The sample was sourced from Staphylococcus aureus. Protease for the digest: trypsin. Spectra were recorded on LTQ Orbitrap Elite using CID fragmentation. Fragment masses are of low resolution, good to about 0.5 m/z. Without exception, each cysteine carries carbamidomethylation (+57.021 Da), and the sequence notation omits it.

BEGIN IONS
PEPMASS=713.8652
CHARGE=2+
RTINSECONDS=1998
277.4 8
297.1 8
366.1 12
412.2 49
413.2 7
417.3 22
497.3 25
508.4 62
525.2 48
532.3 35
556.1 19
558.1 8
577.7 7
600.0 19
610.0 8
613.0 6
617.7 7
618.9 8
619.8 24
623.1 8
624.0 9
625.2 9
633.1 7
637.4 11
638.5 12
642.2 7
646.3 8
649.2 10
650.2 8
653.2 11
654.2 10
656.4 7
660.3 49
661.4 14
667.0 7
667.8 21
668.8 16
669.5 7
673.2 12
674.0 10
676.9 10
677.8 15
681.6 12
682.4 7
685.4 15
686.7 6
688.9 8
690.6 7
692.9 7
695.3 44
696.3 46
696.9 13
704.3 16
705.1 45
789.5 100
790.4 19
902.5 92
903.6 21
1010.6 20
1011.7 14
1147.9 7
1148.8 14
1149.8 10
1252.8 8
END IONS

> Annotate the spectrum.
297.1 (b3), 412.2 (b4), 413.2 (b4+i), 417.3 (y3), 497.3 (a5), 508.4 (y8(2+)), 525.2 (b5), 532.3 (y4), 623.1 (y10(2+)), 638.5 (b6), 660.3 (y5), 661.4 (y5+i), 705.1 (parent-H2O(2+)), 789.5 (y6), 790.4 (y6+i), 902.5 (y7), 903.6 (y7+i), 1010.6 (b9), 1011.7 (b9+i), 1252.8 (b11)

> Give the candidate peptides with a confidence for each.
{"[Gln->pyro-Glu]-QANDIIEKDLER": "99%"}

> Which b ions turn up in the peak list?
b3, b4, b5, b6, b9 and b11.

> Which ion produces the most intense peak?
Peak at m/z 789.5, assigned y6: the last 6 residues (EKDLER), charge 1+.

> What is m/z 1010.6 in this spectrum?
The peak at m/z 1010.6 comes from b9, that is, the first 9 residues (QANDIIEKD), charge 1+.